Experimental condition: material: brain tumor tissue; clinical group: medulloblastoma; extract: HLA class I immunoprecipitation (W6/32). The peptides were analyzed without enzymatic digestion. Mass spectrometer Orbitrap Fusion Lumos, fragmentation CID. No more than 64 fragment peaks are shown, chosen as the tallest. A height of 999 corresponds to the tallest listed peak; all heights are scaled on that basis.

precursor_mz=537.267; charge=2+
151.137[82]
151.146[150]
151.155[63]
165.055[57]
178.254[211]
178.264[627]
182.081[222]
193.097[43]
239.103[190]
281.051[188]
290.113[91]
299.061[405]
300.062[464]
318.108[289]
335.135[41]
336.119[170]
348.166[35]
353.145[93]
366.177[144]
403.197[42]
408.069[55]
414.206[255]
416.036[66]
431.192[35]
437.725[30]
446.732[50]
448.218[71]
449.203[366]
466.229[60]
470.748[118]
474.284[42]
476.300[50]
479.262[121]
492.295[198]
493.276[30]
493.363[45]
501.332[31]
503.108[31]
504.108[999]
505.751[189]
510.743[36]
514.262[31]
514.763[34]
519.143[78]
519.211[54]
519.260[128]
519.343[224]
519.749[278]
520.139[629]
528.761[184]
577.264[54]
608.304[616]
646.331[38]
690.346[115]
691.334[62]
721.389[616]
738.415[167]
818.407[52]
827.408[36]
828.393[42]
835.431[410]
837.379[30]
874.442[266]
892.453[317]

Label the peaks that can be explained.
182.08 is y1; 239.10 is y2; 353.15 is y3; 466.23 is y4; 366.18 is b3; 479.26 is b4; 608.30 is b5; 721.39 is b6; 835.43 is b7; 892.45 is b8; 446.73 is b8++; 335.14 is y3-H2O; 336.12 is y3-NH3; 448.22 is y4-H2O; 449.20 is y4-NH3; 577.26 is y5-H2O; 690.35 is y6-H2O; 691.33 is y6-NH3; 827.41 is y7-H2O; 828.39 is y7-NH3; 414.21 is y7-H2O++; 470.75 is y8-H2O++; 348.17 is b3-H2O; 818.41 is b7-NH3; 874.44 is b8-H2O; 437.73 is b8-H2O++; 493.28 is int LHIE

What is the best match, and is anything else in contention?
* DLHIELNGY: confident